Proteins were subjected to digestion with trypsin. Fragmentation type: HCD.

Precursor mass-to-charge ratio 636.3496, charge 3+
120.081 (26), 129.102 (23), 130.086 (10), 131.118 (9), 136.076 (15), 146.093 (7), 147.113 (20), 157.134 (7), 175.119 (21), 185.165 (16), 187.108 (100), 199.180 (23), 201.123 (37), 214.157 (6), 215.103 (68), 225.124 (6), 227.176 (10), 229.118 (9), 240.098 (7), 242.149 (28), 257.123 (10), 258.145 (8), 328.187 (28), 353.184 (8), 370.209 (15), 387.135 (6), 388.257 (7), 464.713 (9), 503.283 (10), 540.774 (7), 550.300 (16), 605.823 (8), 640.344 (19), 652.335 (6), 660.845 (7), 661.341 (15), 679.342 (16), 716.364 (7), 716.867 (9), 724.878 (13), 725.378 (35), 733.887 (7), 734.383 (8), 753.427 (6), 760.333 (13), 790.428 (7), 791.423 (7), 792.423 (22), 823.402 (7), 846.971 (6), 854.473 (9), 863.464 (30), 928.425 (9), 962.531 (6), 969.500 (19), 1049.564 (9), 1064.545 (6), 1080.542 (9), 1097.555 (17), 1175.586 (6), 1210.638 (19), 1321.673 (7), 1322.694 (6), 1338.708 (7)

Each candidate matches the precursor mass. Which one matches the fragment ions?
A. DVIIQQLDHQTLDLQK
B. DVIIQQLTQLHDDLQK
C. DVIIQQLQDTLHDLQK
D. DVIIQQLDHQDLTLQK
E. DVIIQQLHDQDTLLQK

Answer: C

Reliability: almost certain, 99%
Annotated peaks: 129.102 y1-18, 130.086 y1-17, 147.113 y1, 187.108 a2, 199.180 internal-II-28, 201.123 internal-DL-28, 214.157 internal-IQ-28, 215.103 b2, 227.176 internal-II, 229.118 internal-DL, 242.149 internal-IQ, 257.123 internal-QQ, 258.145 y2-17, 328.187 b3, 370.209 internal-IQQ, 388.257 y3, 503.283 y4, 540.774 y9-17^2, 605.823 y10^2, 640.344 y5, 660.845 y11-18^2, 661.341 y11-17^2, 724.878 y12-18^2, 725.378 y12-17^2, 733.887 y12^2, 734.383 y12^2 13C, 753.427 y6, 790.428 y13^2, 846.971 y14^2, 854.473 y7, 969.500 y8, 1080.542 y9-17, 1097.555 y9, 1210.638 y10, 1321.673 y11-17, 1338.708 y11
Probable co-eluting peptide: QM(+15.99)QLENVSVALEFLDR [z=3] - 175.119 y1, 550.300 y4, 679.342 y5, 760.333 b6, 792.423 y6, 863.464 y7, 962.531 y8, 1049.564 y9